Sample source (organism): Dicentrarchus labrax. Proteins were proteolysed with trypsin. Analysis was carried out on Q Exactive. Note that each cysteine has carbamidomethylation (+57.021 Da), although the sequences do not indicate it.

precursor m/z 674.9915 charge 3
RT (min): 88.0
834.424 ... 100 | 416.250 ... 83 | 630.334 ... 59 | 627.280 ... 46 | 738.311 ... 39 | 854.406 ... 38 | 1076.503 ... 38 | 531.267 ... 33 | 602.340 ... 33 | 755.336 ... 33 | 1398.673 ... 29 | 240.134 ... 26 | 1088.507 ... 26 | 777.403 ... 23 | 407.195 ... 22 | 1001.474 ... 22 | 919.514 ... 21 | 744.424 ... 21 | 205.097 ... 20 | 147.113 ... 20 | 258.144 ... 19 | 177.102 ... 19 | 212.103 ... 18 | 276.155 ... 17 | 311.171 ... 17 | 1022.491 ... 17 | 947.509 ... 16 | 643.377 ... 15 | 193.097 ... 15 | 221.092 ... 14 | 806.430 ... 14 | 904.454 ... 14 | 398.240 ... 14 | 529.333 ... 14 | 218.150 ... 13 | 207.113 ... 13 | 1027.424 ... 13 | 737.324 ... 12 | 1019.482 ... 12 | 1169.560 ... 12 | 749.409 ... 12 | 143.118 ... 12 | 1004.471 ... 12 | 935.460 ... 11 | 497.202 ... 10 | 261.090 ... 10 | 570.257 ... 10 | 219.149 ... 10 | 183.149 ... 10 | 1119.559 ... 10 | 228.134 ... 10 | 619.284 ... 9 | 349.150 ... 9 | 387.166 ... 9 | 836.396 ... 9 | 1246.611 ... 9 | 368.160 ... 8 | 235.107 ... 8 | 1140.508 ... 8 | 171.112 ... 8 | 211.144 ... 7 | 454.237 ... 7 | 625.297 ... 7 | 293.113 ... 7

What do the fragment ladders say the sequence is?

The precursor's neutral mass is 2021.953 Da, given m/z 674.9915 and charge 3+.

Beginning at water plus a proton (19.018), read the y ions from the C-terminus:
y1 147.113: +128.095 = K
y2 276.155: +129.042 = E
y3 407.195: +131.040 = M
y4 570.257: +163.062 = Y
y5 627.280: +57.023 = G
y6 755.336: +128.056 = Q
y7 854.406: +99.070 = V
y8 1001.474: +147.068 = F
y9 1088.507: +87.033 = S
y ion 1398.673: +310.166 = residues not identified by this step
From the last y ion to the intact peptide (MH+): 624.29 = residues not identified by this step

Beginning at a proton (1.007), read the b ions from the N-terminus:
b2 205.097: +204.090 = a gap that fits F + G (order open)
b3 368.160: +163.063 = Y
b4 497.202: +129.042 = E
b5 625.297: +128.095 = K
b7 836.396: +211.099 = a gap that fits N + P (order open)
b8 935.460: +99.064 = V
b9 1022.491: +87.031 = S
b10 1169.560: +147.069 = F

Sequence with mass gaps: {204.090}YEK{211.099}VSFVQGYMEK.

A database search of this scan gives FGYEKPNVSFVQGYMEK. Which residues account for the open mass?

- FG: calculated 204.090, observed 204.090
- PN: calculated 211.096, observed 211.099
Peptide mass: 2021.956 Da (calculated).

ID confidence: 99%
Fragment ions:
| m/z | ion |
|---|---|
| 147.113 | y1 |
| 177.102 | a2 |
| 205.097 | b2 |
| 258.144 | y2-H2O |
| 276.155 | y2 |
| 311.171 | int. PNV |
| 349.150 | int. QGY |
| 368.160 | b3 |
| 407.195 | y3 |
| 497.202 | b4 |
| 570.257 | y4 |
| 625.297 | b5 |
| 627.280 | y5 |
| 737.324 | y6-H2O |
| 738.311 | y6-NH3 |
| 755.336 | y6 |
| 836.396 | b7 |
| 854.406 | y7 |
| 935.460 | b8 |
| 1001.474 | y8 |
| 1022.491 | b9 |
| 1088.507 | y9 |
| 1169.560 | b10 |
| 1398.673 | y12 |